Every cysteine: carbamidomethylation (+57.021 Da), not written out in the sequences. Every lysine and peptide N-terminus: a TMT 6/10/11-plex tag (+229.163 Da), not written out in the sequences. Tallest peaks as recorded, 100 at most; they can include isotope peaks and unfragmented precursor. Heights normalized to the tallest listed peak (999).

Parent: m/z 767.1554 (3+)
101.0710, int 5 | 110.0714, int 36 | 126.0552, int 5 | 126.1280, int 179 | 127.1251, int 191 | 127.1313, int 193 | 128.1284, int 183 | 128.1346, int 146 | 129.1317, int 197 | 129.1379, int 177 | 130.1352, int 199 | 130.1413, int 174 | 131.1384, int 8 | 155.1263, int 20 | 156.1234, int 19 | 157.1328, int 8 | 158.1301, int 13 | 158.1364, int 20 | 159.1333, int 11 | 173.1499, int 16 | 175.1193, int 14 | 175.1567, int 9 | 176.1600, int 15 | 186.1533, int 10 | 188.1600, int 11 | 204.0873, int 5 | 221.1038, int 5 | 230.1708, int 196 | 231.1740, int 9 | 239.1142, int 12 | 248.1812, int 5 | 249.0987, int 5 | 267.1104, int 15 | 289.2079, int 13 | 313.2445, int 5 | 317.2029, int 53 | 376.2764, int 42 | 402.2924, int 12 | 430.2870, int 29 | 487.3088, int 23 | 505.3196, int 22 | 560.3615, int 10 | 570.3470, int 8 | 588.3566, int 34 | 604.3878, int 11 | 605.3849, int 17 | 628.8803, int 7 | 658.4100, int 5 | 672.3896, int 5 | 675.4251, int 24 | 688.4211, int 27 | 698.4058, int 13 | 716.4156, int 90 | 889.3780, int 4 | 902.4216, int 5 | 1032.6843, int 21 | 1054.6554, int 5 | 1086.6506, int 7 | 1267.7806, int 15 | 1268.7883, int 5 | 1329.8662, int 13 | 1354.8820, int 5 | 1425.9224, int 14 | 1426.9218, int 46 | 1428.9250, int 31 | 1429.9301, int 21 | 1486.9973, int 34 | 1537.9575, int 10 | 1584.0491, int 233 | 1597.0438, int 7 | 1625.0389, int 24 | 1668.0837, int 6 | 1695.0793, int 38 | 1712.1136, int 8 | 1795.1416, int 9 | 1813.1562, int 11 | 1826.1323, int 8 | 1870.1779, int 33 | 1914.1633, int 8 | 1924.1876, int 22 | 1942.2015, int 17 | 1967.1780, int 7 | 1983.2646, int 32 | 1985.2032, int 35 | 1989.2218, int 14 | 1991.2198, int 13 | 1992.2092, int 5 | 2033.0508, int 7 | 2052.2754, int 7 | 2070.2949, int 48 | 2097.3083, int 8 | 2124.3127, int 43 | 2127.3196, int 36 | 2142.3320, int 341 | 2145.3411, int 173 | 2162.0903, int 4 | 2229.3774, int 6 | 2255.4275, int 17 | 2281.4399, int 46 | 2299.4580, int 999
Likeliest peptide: SLGTQPPKKAVEK
Probability correct: 0.99
Theoretical neutral mass: 2298.4446 Da; Backbone bonds with an ion: 11 of 12; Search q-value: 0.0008; Precursor neutral mass: 2298.444 Da; Residues whose order the peaks leave open: P7-K8
Annotated peaks: 2299.46 (prec), 1584.05 (y8), 130.14 (reporter ion), 129.13 (reporter ion), 230.17 (tag ion), 127.13 (reporter ion), 127.13 (reporter ion), 128.13 (reporter ion), 126.13 (reporter ion), 129.14 (reporter ion), 130.14 (reporter ion), 128.13 (reporter ion), 716.42 (b5), 317.20 (b1), 376.28 (y1), 1695.08 (y9-NH3), 1487.00 (y7), 588.36 (b4), 1870.18 (y11), 1983.26 (y12), 430.29 (b2), 688.42 (a5), 675.43 (y4), 1625.04 (b9), 487.31 (b3), 505.32 (y2), 1924.19 (b12), 1032.68 (y5), 1267.78 (b8), 698.41 (b5-H2O), 289.21 (a1), 402.29 (a2), 1813.16 (y10), 604.39 (y3), 560.36 (a4), 231.17 (tag ion isotope), 1795.14 (b11), 1712.11 (y9), 131.14 (reporter ion), 570.35 (b4-H2O), 1597.04 (a9), 101.07 (immonium Q), 1268.79 (b8 isotope)

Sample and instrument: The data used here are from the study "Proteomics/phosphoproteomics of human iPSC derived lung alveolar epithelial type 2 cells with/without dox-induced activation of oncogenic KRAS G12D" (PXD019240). The sample comes from Homo sapiens. Sample conditions: strain: iPSC line with NKX2-1 GFP and SFTPC tdTomato reporters; material: iPSC-derived alveolar epithelial type 2 cells; genotype: doxycycline-inducible KRAS G12D in AAVS1; extract: whole proteome; tmt mix: doxycycline vs vehicle. Peptides were produced with trypsin as the protease. What were the spectra measured on? Q Exactive HF-X. The peak lists were processed by MaxQuant, which moves fragments of known charge to their 1+ m/z.